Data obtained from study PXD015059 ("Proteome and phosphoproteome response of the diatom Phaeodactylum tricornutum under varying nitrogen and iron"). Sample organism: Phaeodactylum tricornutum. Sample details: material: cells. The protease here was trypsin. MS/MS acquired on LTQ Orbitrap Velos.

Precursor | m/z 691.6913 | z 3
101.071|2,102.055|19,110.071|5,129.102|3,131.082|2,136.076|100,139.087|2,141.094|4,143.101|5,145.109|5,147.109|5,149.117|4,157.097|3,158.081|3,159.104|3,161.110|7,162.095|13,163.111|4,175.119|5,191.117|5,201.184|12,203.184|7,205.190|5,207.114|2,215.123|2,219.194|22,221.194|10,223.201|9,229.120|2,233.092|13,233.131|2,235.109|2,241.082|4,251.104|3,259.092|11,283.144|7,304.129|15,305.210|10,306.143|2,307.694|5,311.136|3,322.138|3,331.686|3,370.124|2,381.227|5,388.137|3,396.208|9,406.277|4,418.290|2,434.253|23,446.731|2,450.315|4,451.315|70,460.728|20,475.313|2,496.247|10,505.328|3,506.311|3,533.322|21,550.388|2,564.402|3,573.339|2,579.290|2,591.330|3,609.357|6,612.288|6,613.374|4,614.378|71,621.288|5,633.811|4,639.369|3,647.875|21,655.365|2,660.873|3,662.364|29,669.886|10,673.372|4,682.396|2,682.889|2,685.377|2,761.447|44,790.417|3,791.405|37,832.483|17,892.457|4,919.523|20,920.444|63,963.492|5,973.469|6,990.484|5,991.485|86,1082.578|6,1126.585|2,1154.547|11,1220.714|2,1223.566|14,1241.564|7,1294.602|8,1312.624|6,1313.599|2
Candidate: (itraq8)-EVEEEAYSAFYK(itraq8) (confidence 0.99)
Modified residues: an iTRAQ 8-plex tag on the N-terminus and an iTRAQ 8-plex tag on K12
Calculated mass: 2072.0564 Da
Precursor error: -2.1 ppm
Intensity explained: 70%
Taxon: Phaeodactylum tricornutum
Neutral mass: 2072.052 Da
Stretches of unproven order: none
Identified fragments: {"imm. E": 102.055, "imm. Y": 136.076, "int. AY-CO": 207.114, "int. YS-H2O": 233.092, "int. AY": 235.109, "int. EE-H2O": 241.082, "int. YS": 251.104, "int. EE": 259.092, "int. FY-CO": 283.144, "int. AYS-H2O": 304.129, "cleaved tag": 305.210, "int. SAF": 306.143, "y2^2": 307.694, "int. FY": 311.136, "int. AYS": 322.138, "y3^2": 381.227, "b1": 434.253, "y1": 451.315, "a2": 505.328, "b2": 533.322, "y2": 614.378, "b3": 662.364, "y3": 761.447, "b4": 791.405, "y4": 832.483, "a5": 892.457, "y5": 919.523, "b5": 920.444, "a6": 963.492, "b6-H2O": 973.469, "b6": 991.485, "y6": 1082.578, "b7": 1154.547, "b8-H2O": 1223.566, "b9-H2O": 1294.602, "b9": 1312.624}